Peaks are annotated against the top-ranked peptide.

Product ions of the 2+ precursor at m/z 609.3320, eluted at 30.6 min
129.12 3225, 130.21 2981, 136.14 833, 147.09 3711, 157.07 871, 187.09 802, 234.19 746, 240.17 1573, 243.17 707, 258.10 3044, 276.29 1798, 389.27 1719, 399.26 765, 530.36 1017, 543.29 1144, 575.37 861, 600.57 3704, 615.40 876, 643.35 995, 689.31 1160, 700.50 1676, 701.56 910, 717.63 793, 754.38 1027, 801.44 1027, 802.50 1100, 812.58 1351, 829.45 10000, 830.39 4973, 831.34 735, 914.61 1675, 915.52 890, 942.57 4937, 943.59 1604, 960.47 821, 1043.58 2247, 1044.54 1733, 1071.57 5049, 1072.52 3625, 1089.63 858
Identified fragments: 147.09 y1 +K, 276.29 y2 +E, 389.27 y3 +L, 575.37 y5 +GE, 399.26 b3 +RIE, 530.36 b4 +M, 643.35 b5 +I, 700.50 b6 +G, 829.45 b7 +E, 942.57 b8 +L, 1071.57 b9 +E, 802.50 y7-NH3, 129.12 a1, 615.40 a5, 801.44 y7-H2O or a7, 1043.58 y9-H2O or a9, 600.57 precursor-H2O^2+, 701.56 b6 13C, 830.39 b7 13C, 943.59 b8 13C, 1072.52 b9 13C
Top candidate: RIEMIGELEK
Conf.: secure, 99%
Mass error: +0.7 ppm
Share of listed intensity explained: 70%
Backbone bonds with an ion: 7 of 9
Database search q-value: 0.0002
Observed mass: 1216.649 Da
Order not shown by the fragments: R1-E3

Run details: The sample was prepared from Arabidopsis thaliana. Digested with trypsin. Run on Orbitrap Fusion. Expect fragment mass errors of up to 0.5 m/z.